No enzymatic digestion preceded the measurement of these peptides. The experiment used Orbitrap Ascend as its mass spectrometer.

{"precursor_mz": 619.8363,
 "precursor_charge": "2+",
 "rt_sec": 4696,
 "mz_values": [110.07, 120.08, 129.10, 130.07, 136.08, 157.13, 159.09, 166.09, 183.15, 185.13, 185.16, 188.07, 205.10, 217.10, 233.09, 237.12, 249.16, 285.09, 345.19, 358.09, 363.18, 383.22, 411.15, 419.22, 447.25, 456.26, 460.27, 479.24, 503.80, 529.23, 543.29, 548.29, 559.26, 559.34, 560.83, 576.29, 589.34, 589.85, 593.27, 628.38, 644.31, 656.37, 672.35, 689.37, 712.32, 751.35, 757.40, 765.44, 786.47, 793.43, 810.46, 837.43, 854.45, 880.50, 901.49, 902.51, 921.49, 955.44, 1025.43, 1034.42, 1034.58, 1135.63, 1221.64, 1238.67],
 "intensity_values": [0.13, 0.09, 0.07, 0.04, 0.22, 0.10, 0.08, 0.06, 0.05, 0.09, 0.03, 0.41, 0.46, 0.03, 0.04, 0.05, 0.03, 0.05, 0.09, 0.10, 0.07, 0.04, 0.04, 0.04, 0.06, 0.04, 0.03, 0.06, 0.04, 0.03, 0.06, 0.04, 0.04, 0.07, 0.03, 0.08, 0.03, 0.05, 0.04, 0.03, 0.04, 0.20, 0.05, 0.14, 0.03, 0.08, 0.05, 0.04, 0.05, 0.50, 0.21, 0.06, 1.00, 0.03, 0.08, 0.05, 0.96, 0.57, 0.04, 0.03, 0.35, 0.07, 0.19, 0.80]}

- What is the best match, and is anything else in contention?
  - RAIDSIHQLW | 99%

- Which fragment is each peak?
  110.07,imm(H)
159.09,imm(W)
205.10,y1
456.26,b4
543.29,b5
628.38,a6
656.37,b6
765.44,a7
793.43,b7
921.49,b8
1034.58,b9
1238.67,precursor

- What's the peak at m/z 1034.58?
  The ion b9 gives the peak at m/z 1034.58; it corresponds to the first 9 residues (RAIDSIHQL), charge 1+.